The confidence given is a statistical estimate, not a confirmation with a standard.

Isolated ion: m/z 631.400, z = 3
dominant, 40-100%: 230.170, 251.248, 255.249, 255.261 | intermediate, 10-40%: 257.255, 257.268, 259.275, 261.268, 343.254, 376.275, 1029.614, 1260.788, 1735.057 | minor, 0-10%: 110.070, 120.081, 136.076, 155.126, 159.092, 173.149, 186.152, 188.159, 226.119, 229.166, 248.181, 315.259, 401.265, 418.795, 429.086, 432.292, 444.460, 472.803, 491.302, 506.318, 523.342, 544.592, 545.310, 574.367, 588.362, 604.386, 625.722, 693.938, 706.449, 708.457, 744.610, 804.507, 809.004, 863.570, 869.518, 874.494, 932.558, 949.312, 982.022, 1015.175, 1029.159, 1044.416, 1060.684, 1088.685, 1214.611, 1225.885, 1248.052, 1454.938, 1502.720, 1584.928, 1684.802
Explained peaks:
136.08 Imm-Y
230.17 intact tag
315.26 a1
343.25 b1
376.28 y1
432.29 b3²⁺
491.30 y2
506.32 b2
588.36 b6²⁺
604.39 y3
625.72 p-NH3³⁺
693.94 y8²⁺
804.51 y5
863.57 b3
932.56 y6
1029.61 y7
1060.68 a5
1088.69 b5
Matches:
1) [TMT6plex]-LYK[TMT6plex]PQSLLDK[TMT6plex] 99%
Mods: a TMT 6/10/11-plex tag on the N-terminus, a TMT 6/10/11-plex tag on K3 and a TMT 6/10/11-plex tag on K10; Molecular formula: C80[13C]12H153N16[15N]3O22; Intensity explained: 26%; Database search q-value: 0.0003; Observed mass: 1891.178 Da

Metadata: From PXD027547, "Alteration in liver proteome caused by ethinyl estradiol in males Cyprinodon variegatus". The sample is from Cyprinodon variegatus. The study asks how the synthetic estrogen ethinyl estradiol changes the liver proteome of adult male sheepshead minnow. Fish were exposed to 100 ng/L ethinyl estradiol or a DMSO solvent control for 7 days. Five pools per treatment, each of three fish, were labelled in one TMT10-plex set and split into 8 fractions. The sample: run type: fraction series; material: liver; sex: male; TMT mix: 5 ethinyl estradiol 100 ng/L pools and 5 solvent control (DMSO) pools; time: 7 days exposure. The peptides result from digestion with trypsin. The measurements were made on LTQ Orbitrap Elite.